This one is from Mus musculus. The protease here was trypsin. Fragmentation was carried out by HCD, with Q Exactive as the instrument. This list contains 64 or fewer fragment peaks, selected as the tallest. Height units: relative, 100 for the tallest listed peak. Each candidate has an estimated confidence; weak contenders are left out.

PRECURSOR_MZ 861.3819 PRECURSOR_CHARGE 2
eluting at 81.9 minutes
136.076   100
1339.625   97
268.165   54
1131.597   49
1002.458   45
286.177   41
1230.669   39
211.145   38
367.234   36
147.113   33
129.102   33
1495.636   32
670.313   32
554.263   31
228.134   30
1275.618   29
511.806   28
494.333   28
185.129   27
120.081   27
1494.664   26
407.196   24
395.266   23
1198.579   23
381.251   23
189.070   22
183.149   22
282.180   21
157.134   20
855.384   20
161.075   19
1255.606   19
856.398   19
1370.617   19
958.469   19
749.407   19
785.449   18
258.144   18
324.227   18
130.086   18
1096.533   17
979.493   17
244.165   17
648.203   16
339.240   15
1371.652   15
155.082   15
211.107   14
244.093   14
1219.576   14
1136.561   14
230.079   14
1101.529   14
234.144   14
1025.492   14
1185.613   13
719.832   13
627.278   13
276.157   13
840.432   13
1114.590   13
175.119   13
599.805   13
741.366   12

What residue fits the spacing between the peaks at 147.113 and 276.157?
The peaks are 129.044 apart, matching glutamate (E) with residue mass 129.043.

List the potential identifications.
VQDC[Carbamidomethyl]NFYQIFMEK, probability 0.90

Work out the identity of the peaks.
mz,ion
120.081,imm. F
129.102,y(1)-H2O
130.086,y(1)-NH3
136.076,imm. Y
147.113,y(1)
211.107,b(2)-NH3
228.134,b(2)
258.144,y(2)-H2O
276.157,y(2)
407.196,y(3)
554.263,y(4)
958.469,y(7)
1219.576,y(9)

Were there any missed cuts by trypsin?
No site was missed.

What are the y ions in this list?
y1, y2, y3, y4, y7 and y9.